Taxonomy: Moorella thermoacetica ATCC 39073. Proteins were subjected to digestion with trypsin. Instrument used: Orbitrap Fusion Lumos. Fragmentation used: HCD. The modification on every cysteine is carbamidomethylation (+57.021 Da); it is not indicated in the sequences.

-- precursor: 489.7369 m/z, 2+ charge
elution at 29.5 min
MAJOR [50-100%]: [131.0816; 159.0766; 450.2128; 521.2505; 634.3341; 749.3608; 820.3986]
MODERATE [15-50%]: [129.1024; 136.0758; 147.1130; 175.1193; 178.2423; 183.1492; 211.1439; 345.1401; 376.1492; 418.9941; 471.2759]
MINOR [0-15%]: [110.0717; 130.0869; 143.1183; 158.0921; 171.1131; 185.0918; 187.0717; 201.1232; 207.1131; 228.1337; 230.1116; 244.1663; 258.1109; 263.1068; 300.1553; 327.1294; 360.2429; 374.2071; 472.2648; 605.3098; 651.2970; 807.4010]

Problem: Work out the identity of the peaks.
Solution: 175.1193 (y1 +R) | 450.2128 (y4 +GSM) | 521.2505 (y5 +A) | 634.3341 (y6 +L) | 749.3608 (y7 +D) | 820.3986 (y8 +A) | 159.0766 (b2 +SA) | 230.1116 (b3 +A) | 345.1401 (b4 +D) | 158.0921 (y1-17) | 327.1294 (b4-18) | 131.0816 (a2) | 187.0717 (internal-AD) | 258.1109 (internal-AAD) | 300.1553 (internal-ADL)

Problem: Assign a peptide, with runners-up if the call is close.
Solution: SAADLAGSMR (confident, 99%)

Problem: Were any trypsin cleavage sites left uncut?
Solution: There are none.

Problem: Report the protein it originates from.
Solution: F420-non-reducing hydrogenase subunit D (Moth_1193, Q2RJ82), residues 19 to 28 (shared; other genes: 1).

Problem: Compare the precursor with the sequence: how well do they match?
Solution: From the calculated m/z, 489.7373, an error of -0.8 ppm follows.

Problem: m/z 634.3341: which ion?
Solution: That's y6 at m/z 634.3341, in other words the last 6 residues (LAGSMR), charge 1+.